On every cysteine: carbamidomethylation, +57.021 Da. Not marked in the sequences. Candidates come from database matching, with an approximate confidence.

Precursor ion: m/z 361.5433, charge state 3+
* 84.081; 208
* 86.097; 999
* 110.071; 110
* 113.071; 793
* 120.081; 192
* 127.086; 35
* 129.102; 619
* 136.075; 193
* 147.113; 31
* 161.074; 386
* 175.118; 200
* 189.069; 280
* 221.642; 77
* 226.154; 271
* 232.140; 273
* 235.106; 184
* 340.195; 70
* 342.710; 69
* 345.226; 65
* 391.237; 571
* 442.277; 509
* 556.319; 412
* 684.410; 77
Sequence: GMLPKNPLGR (confidence 99%)
Molecular formula: C47H83N15O12S
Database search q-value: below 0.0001
Protein: Large ribosomal subunit protein uL13 (rplM, Q88N97)
Taxon: Pseudomonas putida
Marked peaks: 84.081 -> immonium K-NH3, 86.097 -> immonium L/I, 161.074 -> a2+, 175.118 -> y1+, 189.069 -> b2+, 221.642 -> y4++, 226.154 -> int PK, 232.140 -> y2+, 340.195 -> int PKN, 342.710 -> y6++, 345.226 -> y3+, 391.237 -> y7++, 442.277 -> y4+, 556.319 -> y5+, 684.410 -> y6+

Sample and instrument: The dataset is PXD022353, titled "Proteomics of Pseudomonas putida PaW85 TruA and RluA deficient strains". The sample originates from Pseudomonas putida KT2440. Conditions of this sample: strain: PaW85 (KT2440 isogenic); material: whole cells; genotype: wild type; medium: M9 glucose + casamino acids; time: mid-log phase. Proteins were subjected to digestion with trypsin. Instrument: LTQ Orbitrap XL.